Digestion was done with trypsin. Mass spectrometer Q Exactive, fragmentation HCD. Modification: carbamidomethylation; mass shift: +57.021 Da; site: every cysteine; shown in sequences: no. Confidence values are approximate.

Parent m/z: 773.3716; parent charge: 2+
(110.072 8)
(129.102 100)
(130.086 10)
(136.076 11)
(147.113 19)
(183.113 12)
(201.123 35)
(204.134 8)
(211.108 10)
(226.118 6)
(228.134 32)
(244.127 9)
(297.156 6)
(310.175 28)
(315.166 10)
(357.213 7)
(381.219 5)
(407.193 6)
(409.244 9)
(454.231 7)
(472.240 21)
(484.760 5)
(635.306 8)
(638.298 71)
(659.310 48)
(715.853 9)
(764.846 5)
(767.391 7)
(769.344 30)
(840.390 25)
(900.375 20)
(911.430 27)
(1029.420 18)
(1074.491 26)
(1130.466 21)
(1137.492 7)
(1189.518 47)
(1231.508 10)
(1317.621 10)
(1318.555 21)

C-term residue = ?
Lysine, written K.

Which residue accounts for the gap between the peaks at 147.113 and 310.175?
The separation is 163.062, consistent with tyrosine (Y) at residue mass 163.063.

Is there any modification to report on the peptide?
The answer is no.

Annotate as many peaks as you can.
147.113: y1
310.175: y2
409.244: y3
840.390: y7
911.430: y8
1074.491: y9
1189.518: y10
1317.621: y11
659.310: y11++
715.853: y12++
357.213: b3
472.240: b4
635.306: b5
1137.492: b10
129.102: y1-H2O
130.086: y1-NH3
211.108: b2-H2O
454.231: b4-H2O
201.123: a2
764.846: parent-NH3++
244.127: internal-KD
407.193: internal-KDY
136.076: immonium Y

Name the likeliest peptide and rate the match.
DIKDYAAMNDVYK (fairly confident, 90%)
Apparently also in the isolation window: LNSTTEMMPCSFK, charge 2, m/z 773.34; its peaks: b2 228.134, b3 315.166, y5 638.298, y7 900.375, y8 1029.420, y9 1130.466, y10 1231.508, y11 1318.555